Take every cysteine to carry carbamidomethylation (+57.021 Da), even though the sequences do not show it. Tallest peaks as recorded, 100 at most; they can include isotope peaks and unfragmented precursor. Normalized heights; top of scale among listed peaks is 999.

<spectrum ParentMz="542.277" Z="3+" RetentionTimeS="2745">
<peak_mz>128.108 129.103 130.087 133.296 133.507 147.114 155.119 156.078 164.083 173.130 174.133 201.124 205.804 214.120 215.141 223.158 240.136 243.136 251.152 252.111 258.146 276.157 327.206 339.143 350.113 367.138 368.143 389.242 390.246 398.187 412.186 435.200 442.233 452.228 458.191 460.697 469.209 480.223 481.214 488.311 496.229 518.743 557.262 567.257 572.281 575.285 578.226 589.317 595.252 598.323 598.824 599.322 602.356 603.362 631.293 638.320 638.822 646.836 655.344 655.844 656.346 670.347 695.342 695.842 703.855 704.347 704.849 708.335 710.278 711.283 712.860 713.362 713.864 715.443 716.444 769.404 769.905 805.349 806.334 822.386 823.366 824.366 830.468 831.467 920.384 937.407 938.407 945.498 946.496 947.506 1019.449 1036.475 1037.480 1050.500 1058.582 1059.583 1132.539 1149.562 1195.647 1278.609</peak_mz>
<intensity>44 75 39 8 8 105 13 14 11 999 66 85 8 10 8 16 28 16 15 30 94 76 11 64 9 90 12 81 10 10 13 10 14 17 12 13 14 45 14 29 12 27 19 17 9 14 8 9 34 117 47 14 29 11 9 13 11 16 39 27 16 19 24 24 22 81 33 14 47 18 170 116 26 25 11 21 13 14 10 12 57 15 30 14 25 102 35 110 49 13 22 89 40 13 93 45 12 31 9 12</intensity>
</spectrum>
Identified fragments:
147.11 → y1 +K
276.16 → y2 +E
389.24 → y3 +L
488.31 → y4 +V
602.36 → y5 +N
715.44 → y6 +L
830.47 → y7 +D
945.50 → y8 +D
1058.58 → y9 +L
1195.65 → y10 +H
598.32 → y10++
655.34 → y11++ +N
712.86 → y12++ +N[Deamidated]
769.40 → y13++ +L
201.12 → b2 +SL
567.26 → b5 +N[Deamidated]NH
398.19 → b7++ +LD
129.10 → y1-H2O
130.09 → y1-NH3
258.15 → y2-H2O
589.32 → y10-H2O++
646.84 → y11-NH3++
703.86 → y12-H2O++
704.35 → y12-NH3++
412.19 → b4-H2O
173.13 → a2
214.12 → int NV
215.14 → int LE-CO
223.16 → int HL-CO
243.14 → int LE
251.15 → int HL
252.11 → int NH
327.21 → int LNV
367.14 → int N[Deamidated]NH
442.23 → int DLNV
458.19 → int DDLN
480.22 → int LN[Deamidated]NH
174.13 → a2 isotope
368.14 → int N[Deamidated]NH isotope
390.25 → y3 isotope
598.82 → y10++ isotope
599.32 → y10++ 2nd isotope
603.36 → y5 isotope
655.84 → y11++ isotope
656.35 → y11++ 2nd isotope
704.85 → y12-NH3++ isotope
713.36 → y12++ isotope
713.86 → y12++ 2nd isotope
716.44 → y6 isotope
769.91 → y13++ isotope
831.47 → y7 isotope
946.50 → y8 isotope
947.51 → y8 2nd isotope
1059.58 → y9 isotope
Best hit: SLN[Deamidated]NHLDDLNVLEK (confidence 0.90); SLNN[Deamidated]HLDDLNVLEK (confidence 0.10)
The peaks do not settle the modification site.
Elemental formula: C69H113N19O26
Calculated monoisotopic mass: 1623.8104 Da
Observed mass: 1623.809 Da
Order not shown by the fragments: none

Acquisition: The protein sample was treated with trypsin for digestion. Instrument: Orbitrap Exploris 480; fragmentation: HCD.